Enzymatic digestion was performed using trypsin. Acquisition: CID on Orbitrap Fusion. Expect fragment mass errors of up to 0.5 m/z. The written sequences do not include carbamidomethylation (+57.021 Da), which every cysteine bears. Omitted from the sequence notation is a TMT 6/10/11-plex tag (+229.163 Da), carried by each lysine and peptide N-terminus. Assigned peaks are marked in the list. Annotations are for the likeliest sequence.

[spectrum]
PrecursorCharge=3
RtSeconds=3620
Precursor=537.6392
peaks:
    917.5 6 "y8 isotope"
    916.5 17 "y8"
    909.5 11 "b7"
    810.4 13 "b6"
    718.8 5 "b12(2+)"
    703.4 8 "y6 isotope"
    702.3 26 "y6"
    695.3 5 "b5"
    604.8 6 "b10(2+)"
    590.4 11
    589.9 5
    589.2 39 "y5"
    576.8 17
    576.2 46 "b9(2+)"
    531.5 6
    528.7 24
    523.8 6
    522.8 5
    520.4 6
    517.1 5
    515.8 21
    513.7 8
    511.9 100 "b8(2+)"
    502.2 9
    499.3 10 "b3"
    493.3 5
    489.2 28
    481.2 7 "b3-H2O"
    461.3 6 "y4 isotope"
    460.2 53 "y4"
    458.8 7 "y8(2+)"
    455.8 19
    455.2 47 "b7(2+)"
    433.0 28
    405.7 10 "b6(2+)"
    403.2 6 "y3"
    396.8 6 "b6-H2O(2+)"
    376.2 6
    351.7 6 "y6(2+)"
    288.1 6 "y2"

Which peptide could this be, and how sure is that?
APTPVDVIEGDIR (confidence 99%)

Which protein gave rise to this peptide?
Carboxy-S-adenosyl-L-methionine synthase (cmoA, Q8XCH6), residues 107 to 119.

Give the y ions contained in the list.
y2, y3, y4, y5, y6 and y8.

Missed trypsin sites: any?
None were missed.